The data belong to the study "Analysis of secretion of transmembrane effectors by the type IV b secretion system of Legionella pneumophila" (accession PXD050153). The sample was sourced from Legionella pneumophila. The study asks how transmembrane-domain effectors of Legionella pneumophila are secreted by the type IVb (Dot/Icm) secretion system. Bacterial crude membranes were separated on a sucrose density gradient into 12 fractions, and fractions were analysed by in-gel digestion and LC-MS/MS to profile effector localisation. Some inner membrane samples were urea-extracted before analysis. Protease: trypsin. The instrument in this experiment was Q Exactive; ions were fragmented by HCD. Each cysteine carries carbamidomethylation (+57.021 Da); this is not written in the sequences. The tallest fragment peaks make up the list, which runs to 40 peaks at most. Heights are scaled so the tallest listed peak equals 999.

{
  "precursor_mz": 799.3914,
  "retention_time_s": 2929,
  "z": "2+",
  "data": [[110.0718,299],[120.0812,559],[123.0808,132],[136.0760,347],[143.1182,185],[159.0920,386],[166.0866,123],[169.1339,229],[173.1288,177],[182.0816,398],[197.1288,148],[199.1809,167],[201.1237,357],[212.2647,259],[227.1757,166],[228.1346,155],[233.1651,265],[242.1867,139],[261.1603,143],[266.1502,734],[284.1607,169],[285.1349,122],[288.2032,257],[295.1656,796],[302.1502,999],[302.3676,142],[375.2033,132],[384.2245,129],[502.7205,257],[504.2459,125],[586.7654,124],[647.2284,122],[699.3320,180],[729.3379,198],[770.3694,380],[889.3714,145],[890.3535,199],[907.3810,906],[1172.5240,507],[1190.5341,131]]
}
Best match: FLNENSSDPVSLLY
Estimated probability: 50%
Lower-ranked matches: FINENSSDPVSLLY (confidence 50%)
The I/L forms fit the peaks equally well.
Marked peaks (best match):
120.0812,imm. F
136.0760,imm. Y
169.1339,int(PV-28)
173.1288,int(SL-28)
182.0816,y1
197.1288,int(PV)
199.1809,int(LL-28)
201.1237,int(SL)
227.1757,int(LL)
228.1346,int(LN)
233.1651,a2
261.1603,b2
266.1502,int(PVS-18)
284.1607,int(PVS)
295.1656,y2
375.2033,b3
504.2459,b4
889.3714,b8-18
890.3535,b8-17
907.3810,b8
1172.5240,b11-18
1190.5341,b11